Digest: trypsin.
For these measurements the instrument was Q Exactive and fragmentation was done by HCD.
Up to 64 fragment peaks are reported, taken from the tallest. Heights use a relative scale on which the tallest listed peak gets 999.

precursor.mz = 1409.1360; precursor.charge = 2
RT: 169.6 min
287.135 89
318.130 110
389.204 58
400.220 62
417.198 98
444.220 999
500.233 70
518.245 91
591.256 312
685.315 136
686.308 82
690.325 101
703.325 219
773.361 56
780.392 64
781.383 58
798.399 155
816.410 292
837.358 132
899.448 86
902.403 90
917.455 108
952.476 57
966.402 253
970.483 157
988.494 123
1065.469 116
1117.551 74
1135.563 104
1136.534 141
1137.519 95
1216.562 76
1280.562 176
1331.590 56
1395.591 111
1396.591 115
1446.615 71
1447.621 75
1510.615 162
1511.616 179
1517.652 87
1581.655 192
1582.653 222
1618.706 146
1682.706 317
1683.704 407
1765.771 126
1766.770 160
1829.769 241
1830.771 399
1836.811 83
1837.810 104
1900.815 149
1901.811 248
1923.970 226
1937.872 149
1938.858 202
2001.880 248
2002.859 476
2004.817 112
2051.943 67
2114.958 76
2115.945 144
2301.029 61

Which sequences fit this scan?
TTDVTGQITAFTADDGSAVEM[Oxidation]VM[Oxidation]PGDR (prob. 99%)

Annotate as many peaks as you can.
| m/z | ion |
|---|---|
| 444.220 | y4 |
| 1683.704 | y16 isotope |
| 1830.771 | y17 isotope |
| 1682.706 | y16 |
| 591.256 | y5 |
| 816.410 | b8 |
| 966.402 | y8 |
| 1901.811 | y18 isotope |
| 1829.769 | y17 |
| 1582.653 | y15 isotope |
| 703.325 | b7 |
| 1581.655 | y15 |
| 1511.616 | y14 isotope |
| 1280.562 | y12 |
| 1510.615 | y14 |
| 1766.770 | y17-CH4SO isotope |
| 970.483 | b10-H2O |
| 798.399 | b8-H2O |
| 1900.815 | y18 |
| 1618.706 | y16-CH4SO |
| 685.315 | b7-H2O |
| 837.358 | y7 |
| 1765.771 | y17-CH4SO |
| 988.494 | b10 |
| 1065.469 | y9 |
| 1396.591 | y13 isotope |
| 1395.591 | y13 |
| 318.130 | b3 |
| 917.455 | b9 |
| 1837.810 | y18-CH4SO isotope |
| 1135.563 | b11 |
| 690.325 | y6 |
| 417.198 | b4 |
| 518.245 | b5 |
| 902.403 | y8-CH4SO |
| 287.135 | TGQ internal |
| 1517.652 | y15-CH4SO |
| 899.448 | b9-H2O |
| 1836.811 | y18-CH4SO |
| 1216.562 | y12-CH4SO |
| 1447.621 | y14-CH4SO isotope |
| 1117.551 | b11-H2O |
| 1446.615 | y14-CH4SO |
| 500.233 | b5-H2O |
| 400.220 | TGQI internal |
| 389.204 | a4 |
| 773.361 | y7-CH4SO |
| 1331.590 | y13-CH4SO |

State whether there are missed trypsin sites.
Missed cleavages: none.